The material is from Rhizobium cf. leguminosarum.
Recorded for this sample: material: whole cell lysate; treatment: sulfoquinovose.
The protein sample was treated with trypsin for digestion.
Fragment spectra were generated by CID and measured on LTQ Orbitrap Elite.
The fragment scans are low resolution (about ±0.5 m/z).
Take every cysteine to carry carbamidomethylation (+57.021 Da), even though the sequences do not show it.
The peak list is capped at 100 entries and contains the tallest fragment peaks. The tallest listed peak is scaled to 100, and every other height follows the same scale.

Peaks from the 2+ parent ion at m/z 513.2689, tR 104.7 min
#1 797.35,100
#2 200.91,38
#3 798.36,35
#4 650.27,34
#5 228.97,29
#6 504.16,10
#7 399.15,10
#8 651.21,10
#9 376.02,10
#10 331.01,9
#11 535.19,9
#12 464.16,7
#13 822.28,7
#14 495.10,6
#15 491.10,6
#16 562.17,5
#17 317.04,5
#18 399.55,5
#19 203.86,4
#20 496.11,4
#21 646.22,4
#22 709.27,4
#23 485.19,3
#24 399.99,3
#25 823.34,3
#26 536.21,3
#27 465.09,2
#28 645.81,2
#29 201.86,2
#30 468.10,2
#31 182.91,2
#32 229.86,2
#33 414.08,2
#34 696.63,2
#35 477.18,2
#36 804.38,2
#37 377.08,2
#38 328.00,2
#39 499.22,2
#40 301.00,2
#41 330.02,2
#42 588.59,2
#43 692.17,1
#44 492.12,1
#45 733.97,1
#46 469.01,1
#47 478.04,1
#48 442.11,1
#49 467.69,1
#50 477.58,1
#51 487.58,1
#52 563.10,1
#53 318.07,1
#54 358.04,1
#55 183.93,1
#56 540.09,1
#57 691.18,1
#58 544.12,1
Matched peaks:
m/z 317.04: y3 +LGK
m/z 464.16: y4 +F
m/z 535.19: y5 +A
m/z 650.27: y6 +D
m/z 797.35: y7 +F
m/z 399.15: y7^2
m/z 228.97: b2 +DL
m/z 376.02: b3 +F
m/z 491.10: b4 +D
m/z 562.17: b5 +A
m/z 709.27: b6 +F
m/z 822.28: b7 +L
m/z 200.91: a2
m/z 504.16: p-18^2
m/z 377.08: b3+i
m/z 465.09: y4+i
m/z 492.12: b4+i
m/z 536.21: y5+i
m/z 563.10: b5+i
m/z 651.21: y6+i
m/z 798.36: y7+i
m/z 823.34: b7+i
Suggested sequence: DLFDAFLGK
Chance of being right: 0.99
Modified residues: none | Molecular formula: C49H72N10O14 | Precursor error: +0.3 ppm | Intensity explained: 80% | Cleavages seen: 6 of 8 | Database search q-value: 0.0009 | Precursor neutral mass: 1024.523 Da | Residues the ladder does not order: D1-L2, G8-K9